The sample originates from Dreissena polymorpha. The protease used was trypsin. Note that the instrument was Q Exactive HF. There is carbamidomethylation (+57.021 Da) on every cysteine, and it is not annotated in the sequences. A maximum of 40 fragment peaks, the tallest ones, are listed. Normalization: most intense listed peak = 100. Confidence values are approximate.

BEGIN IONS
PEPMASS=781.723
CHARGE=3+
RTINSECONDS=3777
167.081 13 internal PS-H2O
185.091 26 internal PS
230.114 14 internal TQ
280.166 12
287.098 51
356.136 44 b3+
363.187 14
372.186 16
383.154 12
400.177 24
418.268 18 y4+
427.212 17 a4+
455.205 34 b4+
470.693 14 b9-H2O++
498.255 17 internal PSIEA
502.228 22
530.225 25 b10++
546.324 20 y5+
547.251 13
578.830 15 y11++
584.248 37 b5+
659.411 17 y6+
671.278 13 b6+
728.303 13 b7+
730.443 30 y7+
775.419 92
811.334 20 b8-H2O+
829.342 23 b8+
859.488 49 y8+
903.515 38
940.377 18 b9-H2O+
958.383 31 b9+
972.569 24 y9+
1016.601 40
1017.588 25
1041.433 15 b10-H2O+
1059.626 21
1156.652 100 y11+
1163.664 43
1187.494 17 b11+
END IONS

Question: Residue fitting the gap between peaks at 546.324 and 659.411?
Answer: Delta = 113.087; match: leucine or isoleucine (L/I) (residue mass 113.084).

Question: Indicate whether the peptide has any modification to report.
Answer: No, nothing to report.

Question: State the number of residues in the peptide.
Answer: Peptide length = 22 residues.

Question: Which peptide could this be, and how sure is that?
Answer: SMHVESGTETQPSIEAIQSAIK (very high, 99%)

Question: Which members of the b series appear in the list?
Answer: b3, b4, b5, b6, b7, b8, b9, b10 and b11.

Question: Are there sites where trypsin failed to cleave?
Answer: No site was missed.

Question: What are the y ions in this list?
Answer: y4, y5, y6, y7, y8, y9 and y11.